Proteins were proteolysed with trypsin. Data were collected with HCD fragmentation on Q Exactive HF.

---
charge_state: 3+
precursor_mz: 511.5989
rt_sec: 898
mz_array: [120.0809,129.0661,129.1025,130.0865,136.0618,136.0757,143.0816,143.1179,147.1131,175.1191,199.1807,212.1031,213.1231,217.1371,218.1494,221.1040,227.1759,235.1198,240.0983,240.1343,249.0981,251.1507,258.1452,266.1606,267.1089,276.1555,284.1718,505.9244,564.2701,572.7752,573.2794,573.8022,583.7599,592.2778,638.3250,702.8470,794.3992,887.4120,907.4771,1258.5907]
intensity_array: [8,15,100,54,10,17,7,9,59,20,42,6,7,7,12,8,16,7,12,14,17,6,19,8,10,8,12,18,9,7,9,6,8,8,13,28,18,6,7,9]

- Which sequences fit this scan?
  KEETLREEELEK, 99%

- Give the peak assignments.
  129.1025  y1-H2O
130.0865  y1-NH3
147.1131  y1
240.1343  b2-H2O
258.1452  b2
276.1555  y2
505.9244  p-NH3^3
564.2701  b9-NH3^2
572.7752  b9^2
573.2794  b9^2+i
573.8022  y9^2
638.3250  y10^2
702.8470  y11^2

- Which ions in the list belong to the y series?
  y1, y2, y9, y10 and y11.

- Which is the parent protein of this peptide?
  Small ribosomal subunit protein mS25 (Mrps25, Q9D125), residues 109 to 120.

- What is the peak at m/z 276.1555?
  m/z 276.1555 corresponds to y2, i.e. the last 2 residues (EK), charge 1+.

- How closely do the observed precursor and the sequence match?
  The mass error is +1.2 ppm, as the calculated m/z is 511.5983.